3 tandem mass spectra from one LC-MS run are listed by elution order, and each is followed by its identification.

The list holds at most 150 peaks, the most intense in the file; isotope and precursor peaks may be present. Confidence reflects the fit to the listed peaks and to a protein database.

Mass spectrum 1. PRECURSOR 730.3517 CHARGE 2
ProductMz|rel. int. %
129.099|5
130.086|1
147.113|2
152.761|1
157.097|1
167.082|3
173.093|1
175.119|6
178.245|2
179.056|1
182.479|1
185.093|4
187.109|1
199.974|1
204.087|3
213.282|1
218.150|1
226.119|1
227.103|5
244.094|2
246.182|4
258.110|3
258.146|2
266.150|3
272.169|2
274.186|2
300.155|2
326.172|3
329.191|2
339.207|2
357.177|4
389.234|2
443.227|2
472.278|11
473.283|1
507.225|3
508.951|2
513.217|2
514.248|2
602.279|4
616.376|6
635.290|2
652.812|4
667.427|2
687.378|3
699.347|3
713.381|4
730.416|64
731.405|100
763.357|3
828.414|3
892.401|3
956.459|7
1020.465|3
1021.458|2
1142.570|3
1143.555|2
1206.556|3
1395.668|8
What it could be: {"GVPSVQEQQNM[+15.9949]AR": "probable"}
Share of listed intensity explained: 10%
Neutral mass: 1458.689 Da
Peak identities: 157.10 = b2 | 175.12 = y1 | 329.19 = y3-CH4SO | 507.23 = y4 | 635.29 = y5 | 763.36 = y6 | 892.40 = y7 | 956.46 = y8-CH4SO | 1020.47 = y8 | 1206.56 = y10

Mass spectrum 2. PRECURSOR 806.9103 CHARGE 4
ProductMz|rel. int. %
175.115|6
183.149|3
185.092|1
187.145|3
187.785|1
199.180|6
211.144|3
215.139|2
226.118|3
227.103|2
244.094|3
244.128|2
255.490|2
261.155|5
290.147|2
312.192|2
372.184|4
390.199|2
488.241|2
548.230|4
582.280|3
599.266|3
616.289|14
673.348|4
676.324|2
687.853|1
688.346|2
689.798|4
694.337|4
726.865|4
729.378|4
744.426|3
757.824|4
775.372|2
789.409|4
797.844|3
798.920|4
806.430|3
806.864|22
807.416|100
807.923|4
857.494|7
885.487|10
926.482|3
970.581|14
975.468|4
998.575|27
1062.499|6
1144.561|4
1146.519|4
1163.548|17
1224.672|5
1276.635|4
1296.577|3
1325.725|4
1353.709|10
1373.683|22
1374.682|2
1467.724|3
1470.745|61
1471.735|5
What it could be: {"LTQDENKPIDTKEELPPITSGELKEEDR": "probable"}
Share of listed intensity explained: 36%
Neutral mass: 3223.612 Da
Peak identities: 183.15 = int. PI-CO | 187.15 = a2 | 211.14 = int. PI | 215.14 = b2 | 244.09 = int. QD | 290.15 = y2 | 312.19 = int. PIT | 372.18 = int. ENK | 488.24 = y8 2+ | 548.23 = y4 | 582.28 = y10 2+ | 676.32 = y5 | 726.87 = y13-H2O 2+ | 729.38 = y19 3+ | 789.41 = y6 | 926.48 = b16 2+ | 975.47 = y8 | 1062.50 = y9 | 1146.52 = y10-NH3 | 1163.55 = y10 | 1276.64 = y11 | 1373.68 = y12 | 1374.68 = y12 isotope | 1470.75 = y13

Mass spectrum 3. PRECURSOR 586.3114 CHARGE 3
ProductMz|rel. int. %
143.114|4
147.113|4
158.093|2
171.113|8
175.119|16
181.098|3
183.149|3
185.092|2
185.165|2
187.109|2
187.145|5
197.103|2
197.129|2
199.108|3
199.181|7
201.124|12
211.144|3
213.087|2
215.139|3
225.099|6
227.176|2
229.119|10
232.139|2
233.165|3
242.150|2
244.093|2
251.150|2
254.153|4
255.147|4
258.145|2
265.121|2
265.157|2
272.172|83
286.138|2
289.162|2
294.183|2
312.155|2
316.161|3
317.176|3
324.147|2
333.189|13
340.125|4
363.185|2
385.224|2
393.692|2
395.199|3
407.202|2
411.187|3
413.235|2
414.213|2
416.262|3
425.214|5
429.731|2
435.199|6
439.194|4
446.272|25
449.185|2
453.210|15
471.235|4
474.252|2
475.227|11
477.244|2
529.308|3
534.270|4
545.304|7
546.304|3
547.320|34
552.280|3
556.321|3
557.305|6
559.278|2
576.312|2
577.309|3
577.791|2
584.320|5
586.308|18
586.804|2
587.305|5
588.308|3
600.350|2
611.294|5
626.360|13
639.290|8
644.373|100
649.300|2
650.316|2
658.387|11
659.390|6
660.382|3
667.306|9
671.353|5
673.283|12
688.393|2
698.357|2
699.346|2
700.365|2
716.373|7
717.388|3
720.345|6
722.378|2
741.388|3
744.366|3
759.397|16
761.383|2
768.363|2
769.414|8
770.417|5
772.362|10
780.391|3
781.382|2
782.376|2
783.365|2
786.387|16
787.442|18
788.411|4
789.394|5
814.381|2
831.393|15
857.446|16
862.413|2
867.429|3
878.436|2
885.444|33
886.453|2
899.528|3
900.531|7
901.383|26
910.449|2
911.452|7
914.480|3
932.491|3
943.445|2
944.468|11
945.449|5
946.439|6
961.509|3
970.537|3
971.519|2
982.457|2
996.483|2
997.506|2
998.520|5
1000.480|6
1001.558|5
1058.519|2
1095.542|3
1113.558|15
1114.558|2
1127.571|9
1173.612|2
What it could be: {"LGYIHSDVLDPTLTGR": "secure"}
Share of listed intensity explained: 36%
Neutral mass: 1755.912 Da
Peak identities: 158.09 = y1-NH3 | 171.11 = b2 | 175.12 = y1 | 232.14 = y2 | 265.16 = y5-H2O 2+ | 333.19 = y3 | 340.13 = int. HSD | 393.69 = b7 2+ | 414.21 = int. YIH | 439.19 = int. HSDV | 446.27 = y4 | 453.21 = int. IHSD | 471.24 = int. GYIH | 529.31 = y5-H2O | 547.32 = y5 | 556.32 = a5 | 584.32 = b5 | 626.36 = y6-H2O | 644.37 = y6 | 671.35 = b6 | 741.39 = y7-H2O | 759.40 = y7 | 768.36 = b7-H2O | 867.43 = b8-H2O | 885.44 = b8 | 886.45 = b8 isotope | 1095.54 = b10-H2O | 1113.56 = b10 | 1114.56 = b10 isotope | 1173.61 = y11

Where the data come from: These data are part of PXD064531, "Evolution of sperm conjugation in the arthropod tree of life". Spermatostyles microdissected from seminal vesicles, sperm removed, solubilised in Laemmli buffer, separated by SDS-PAGE into 4 slices, in-gel trypsin digestion; nanoLC C18 90 min gradient on Orbitrap Fusion Lumos, data-dependent top-20 CID MS/MS. The digesting enzyme was trypsin. Spectra were acquired on Orbitrap Fusion Lumos.